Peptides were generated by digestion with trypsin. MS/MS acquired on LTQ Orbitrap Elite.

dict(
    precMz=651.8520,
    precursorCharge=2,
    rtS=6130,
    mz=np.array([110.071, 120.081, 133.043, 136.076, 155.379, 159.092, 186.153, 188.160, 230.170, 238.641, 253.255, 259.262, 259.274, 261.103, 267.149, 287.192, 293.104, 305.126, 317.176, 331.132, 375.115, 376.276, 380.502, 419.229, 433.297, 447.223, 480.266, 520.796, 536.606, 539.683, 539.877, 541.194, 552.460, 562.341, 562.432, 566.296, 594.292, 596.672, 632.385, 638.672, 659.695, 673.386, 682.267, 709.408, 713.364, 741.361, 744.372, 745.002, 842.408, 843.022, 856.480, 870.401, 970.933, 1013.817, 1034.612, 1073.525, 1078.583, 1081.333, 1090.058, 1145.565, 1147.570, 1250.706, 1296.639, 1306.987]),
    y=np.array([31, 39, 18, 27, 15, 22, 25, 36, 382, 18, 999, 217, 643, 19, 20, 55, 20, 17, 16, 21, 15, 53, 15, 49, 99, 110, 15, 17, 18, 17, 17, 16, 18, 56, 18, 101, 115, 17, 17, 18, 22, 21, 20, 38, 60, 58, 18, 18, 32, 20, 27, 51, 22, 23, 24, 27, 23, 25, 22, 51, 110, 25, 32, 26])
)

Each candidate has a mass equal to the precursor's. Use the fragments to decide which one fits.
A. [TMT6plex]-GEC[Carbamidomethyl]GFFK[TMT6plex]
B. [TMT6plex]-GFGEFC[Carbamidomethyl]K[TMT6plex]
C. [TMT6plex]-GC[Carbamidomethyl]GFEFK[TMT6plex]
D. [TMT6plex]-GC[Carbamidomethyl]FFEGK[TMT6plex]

[TMT6plex]-GC[Carbamidomethyl]FFEGK[TMT6plex], candidate D. How many b and y ions does each candidate match? 2 for A, 2 for B, 4 for C and 10 for D.

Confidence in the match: 0.99
Peak labels: 376.276 [y1] | 433.297 [y2] | 562.341 [y3] | 709.408 [y4] | 856.480 [y5] | 287.192 [b1] | 447.223 [b2] | 594.292 [b3] | 741.361 [b4] | 870.401 [b5] | 419.229 [a2] | 566.296 [a3] | 713.364 [a4] | 842.408 [a5] | 120.081 [imm F] | 133.043 [imm C(cam)] | 230.170 [whole tag]